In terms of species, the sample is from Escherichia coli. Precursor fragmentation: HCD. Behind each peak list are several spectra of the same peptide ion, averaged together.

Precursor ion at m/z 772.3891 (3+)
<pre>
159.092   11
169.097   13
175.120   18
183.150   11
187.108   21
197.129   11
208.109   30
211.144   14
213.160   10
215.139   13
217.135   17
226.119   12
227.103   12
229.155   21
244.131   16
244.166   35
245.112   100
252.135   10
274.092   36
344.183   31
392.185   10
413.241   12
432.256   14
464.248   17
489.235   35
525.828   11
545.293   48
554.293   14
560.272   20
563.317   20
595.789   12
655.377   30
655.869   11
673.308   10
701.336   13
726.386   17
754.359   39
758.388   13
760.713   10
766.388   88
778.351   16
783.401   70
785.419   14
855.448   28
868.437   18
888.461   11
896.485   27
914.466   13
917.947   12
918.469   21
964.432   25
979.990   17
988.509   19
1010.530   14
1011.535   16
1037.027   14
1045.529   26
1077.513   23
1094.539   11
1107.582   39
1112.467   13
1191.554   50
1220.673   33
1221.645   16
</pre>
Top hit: QPNPSRDWLNPNLGYVTTSR (prob. 0.99)
Modifications: none
Molecular formula: C101H155N31O32
Matched intensity: 43%
From protein: GTP pyrophosphokinase (relA, P0AG20)
Residues: 468-487
Assignments: 175.12 y1, 464.25 y4, 563.32 y5, 726.39 y6, 783.40 y7, 896.49 y8, 1010.53 y9, 1107.58 y10, 554.29 y10++, 988.51 y17++, 1045.53 y18++, 226.12 b2, 1094.54 b9, 979.99 y17-NH3++, 208.11 b2-H2O, 778.35 b7-NH3, 964.43 b8-NH3, 1077.51 b9-NH3, 1191.55 b10-NH3, 595.79 b10-H2O++, 701.34 b12-H2O++, 917.95 b16-NH3++, 766.39 p-H2O+++, 159.09 imm. W, 1011.54 y9 iso1